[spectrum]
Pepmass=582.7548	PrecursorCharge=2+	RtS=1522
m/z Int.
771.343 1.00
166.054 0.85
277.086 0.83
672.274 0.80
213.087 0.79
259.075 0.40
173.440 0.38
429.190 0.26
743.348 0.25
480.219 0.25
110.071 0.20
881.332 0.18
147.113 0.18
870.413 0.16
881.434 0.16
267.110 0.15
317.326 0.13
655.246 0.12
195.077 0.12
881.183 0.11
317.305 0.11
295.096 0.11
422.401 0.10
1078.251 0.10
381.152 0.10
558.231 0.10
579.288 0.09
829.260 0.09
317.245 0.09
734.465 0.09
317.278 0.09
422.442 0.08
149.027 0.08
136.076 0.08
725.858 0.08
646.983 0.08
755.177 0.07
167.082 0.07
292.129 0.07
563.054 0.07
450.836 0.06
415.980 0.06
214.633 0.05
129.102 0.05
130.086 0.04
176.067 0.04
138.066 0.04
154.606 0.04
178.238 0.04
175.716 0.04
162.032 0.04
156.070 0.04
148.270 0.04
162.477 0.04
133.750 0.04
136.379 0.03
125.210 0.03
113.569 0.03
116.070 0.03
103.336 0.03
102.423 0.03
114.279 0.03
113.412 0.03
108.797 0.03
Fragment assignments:
y_1 +M[Oxidation]	166.054
y_2 +E	295.096
b_2 +YQ	292.129
b_3 +H	429.190
b_4 +E	558.231
b_5 +N	672.274
b_6 +V	771.343
b_7 +V	870.413
y_2-H2O	277.086
b_5-NH3	655.246
a_6	743.348
int. HE	267.110
int. HEN	381.152
int. HENV	480.219
imm. H	110.071
imm. Y	136.076
Top candidate: YQHENVVEM[Oxidation], confident
Mods: oxidation on M9
Elemental formula: C49H73N13O18S
Theoretical neutral mass: 1163.4917 Da
Error: +2.9 ppm
Intensity explained: 53%
Bond coverage: 7 of 8
Species: Homo sapiens
Observed mass: 1163.495 Da
Residues the ladder does not order: Y1-Q2

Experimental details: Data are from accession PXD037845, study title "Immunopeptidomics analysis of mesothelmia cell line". Sample species: Homo sapiens. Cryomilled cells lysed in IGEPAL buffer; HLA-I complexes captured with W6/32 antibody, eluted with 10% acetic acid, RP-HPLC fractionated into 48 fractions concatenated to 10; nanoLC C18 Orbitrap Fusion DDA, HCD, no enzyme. Was there a digestion step? No, the peptides were measured without protease treatment. Run on Orbitrap Fusion.